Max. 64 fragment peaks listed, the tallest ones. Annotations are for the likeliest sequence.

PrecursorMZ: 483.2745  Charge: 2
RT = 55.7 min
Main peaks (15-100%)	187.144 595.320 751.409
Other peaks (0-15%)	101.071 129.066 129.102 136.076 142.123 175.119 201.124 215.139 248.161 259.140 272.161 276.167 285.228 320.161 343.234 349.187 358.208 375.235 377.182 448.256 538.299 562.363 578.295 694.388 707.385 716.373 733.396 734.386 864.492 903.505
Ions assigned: 175.119 y1 +R | 276.167 y2 +T | 375.235 y3 +V | 538.299 y4 +Y | 595.320 y5 +G | 694.388 y6 +V | 751.409 y7 +G | 864.492 y8 +L | 215.139 b2 +TL | 272.161 b3 +G | 259.140 y2-NH3 | 358.208 y3-NH3 | 578.295 y5-NH3 | 733.396 y7-H2O | 734.386 y7-NH3 | 187.144 a2 | 201.124 internal VT | 320.161 internal VGY | 377.182 internal GVGY | 136.076 immonium Y
Top candidate: TLGVGYVTR, high, 99%
Modifications: none | Matched intensity: 92% | Backbone bonds with an ion: 8 of 8 | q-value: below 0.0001 | Precursor neutral mass: 964.534 Da | Order not shown by the fragments: none

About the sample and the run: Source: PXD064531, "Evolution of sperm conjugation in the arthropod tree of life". Experimental condition: organism: Cuerna striata; material: spermatostyles (pooled from several males); extract: SDS-PAGE gel slice, in-gel tryptic digest; fraction: gel slice 4. Digestion: trypsin. The mass spectrometer used for acquisition was Orbitrap Fusion Lumos.